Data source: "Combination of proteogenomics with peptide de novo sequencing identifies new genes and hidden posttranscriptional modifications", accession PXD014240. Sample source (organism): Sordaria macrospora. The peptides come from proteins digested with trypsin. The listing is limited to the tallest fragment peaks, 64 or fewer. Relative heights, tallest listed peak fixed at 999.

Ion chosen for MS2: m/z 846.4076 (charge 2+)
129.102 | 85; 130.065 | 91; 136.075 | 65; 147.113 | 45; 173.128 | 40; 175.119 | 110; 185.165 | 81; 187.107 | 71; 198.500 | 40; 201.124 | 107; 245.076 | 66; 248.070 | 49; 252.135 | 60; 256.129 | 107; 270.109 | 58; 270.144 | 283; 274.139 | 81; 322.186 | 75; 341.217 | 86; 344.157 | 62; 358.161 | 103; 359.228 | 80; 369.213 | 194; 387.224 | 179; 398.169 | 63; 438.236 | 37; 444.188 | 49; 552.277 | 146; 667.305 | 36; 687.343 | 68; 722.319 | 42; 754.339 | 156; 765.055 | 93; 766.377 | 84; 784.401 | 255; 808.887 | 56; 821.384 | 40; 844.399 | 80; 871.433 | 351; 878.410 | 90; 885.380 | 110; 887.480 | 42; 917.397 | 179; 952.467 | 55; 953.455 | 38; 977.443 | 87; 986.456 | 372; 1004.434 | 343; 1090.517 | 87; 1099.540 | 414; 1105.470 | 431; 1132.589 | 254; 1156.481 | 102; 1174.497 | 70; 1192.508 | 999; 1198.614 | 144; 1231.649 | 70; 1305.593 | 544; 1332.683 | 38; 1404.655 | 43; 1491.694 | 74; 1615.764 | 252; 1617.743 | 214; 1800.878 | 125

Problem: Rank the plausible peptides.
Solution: ISSVLSTSYSDTEFR
Assignment confidence: confident, 99%
Next best: none

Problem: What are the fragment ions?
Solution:
175.119 → y1 +R
322.186 → y2 +F
552.277 → y4 +TE
667.305 → y5 +D
754.339 → y6 +S
917.397 → y7 +Y
1004.434 → y8 +S
1105.470 → y9 +T
1192.508 → y10 +S
1305.593 → y11 +L
1404.655 → y12 +V
1491.694 → y13 +S
201.124 → b2 +IS
387.224 → b4 +SV
1174.497 → y10-H2O
270.144 → b3-H2O
369.213 → b4-H2O
173.128 → a2
359.228 → a4
187.107 → int(SV)
256.129 → int(SSV-H2O)
274.139 → int(SSV)
136.075 → Imm-Y

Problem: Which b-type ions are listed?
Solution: b2 and b4.

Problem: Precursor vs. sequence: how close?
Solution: Calculation gives m/z 846.4098, hence an error of -2.6 ppm.